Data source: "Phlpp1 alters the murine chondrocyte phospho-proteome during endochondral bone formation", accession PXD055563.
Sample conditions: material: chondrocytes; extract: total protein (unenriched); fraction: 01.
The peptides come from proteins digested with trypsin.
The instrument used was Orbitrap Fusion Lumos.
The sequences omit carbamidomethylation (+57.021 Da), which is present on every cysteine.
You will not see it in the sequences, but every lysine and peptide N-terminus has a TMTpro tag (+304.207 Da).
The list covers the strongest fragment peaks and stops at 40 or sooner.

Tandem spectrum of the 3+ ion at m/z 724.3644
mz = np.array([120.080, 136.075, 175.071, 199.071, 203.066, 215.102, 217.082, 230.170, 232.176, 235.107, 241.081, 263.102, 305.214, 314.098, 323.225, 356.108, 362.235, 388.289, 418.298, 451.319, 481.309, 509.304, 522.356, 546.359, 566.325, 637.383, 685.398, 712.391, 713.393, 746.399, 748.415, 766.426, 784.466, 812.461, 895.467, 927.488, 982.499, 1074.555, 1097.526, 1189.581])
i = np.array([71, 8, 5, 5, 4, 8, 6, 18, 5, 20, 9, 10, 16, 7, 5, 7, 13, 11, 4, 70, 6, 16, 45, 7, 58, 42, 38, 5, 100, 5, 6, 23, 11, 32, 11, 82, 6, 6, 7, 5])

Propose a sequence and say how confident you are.
GFGFVDFN[+0.9840]SEEDAK
Certainty: 99%
Close rivals: -

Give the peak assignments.
451.319 y1
522.356 y2
637.383 y3
766.426 y4
895.467 y5
982.499 y6
1097.526 y7
362.235 b1
509.304 b2
566.325 b3
713.393 b4
812.461 b5
927.488 b6
1074.555 b7
1189.581 b8
748.415 y4-18
481.309 a2
685.398 a4
784.466 a5
175.071 internal-N[+0.9840]S-28
199.071 internal-SE-18
203.066 internal-N[+0.9840]S
215.102 internal-VD
217.082 internal-SE
235.107 internal-DF-28
263.102 internal-DF
120.080 imm F
305.214 tag ion

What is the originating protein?
Nucleolin (Ncl, P09405), residues 608 to 621.

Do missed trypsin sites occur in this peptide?
Count: 0.

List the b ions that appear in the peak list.
b1, b2, b3, b4, b5, b6, b7 and b8.